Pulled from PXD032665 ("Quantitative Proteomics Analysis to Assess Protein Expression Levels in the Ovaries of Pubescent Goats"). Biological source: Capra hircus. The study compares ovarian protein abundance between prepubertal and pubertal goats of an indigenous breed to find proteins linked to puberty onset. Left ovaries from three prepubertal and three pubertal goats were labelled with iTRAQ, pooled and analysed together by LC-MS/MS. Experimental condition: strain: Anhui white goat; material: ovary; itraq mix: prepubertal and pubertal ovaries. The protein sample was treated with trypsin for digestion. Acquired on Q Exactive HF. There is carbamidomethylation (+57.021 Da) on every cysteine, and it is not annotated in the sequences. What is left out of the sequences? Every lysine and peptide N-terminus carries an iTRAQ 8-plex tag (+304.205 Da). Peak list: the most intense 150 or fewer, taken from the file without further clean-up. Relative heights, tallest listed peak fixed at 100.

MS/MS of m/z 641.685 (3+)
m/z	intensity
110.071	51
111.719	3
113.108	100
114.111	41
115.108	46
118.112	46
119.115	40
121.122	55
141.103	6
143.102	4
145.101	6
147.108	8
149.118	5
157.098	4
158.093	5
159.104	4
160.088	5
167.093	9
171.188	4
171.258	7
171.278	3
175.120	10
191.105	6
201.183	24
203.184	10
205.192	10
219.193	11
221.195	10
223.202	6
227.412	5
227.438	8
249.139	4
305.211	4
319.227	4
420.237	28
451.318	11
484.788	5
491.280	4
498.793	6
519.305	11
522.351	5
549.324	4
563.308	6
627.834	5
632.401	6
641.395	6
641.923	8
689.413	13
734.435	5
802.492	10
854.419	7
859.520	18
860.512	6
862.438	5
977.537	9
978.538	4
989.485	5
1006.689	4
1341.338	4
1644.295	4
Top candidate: DVLGLGHEEM(ox)AK
Estimated probability: 0.99
Could also be: none close
PTMs: oxidation on M10; Chemical formula: C69[13C]14H139N21[15N]2O26S; Backbone bonds with an ion: 11 of 11; From protein: 6-phosphogluconate dehydrogenase, decarboxylating (PGD, A0A452G6D2); Location: 197-208; Taxon: Capra hircus; Stretches of unproven order: none
Peaks accounted for:
mz,ion
451.318,y1
522.351,y2
420.237,b1
519.305,b2
632.401,b3
689.413,b4
802.492,b5
859.520,b6
498.793,b7++
563.308,b8++
627.834,b9++
734.435,y4-CH4SO
110.071,imm(H)
305.211,whole tag
113.108,reporter
114.111,reporter
115.108,reporter
118.112,reporter
119.115,reporter
121.122,reporter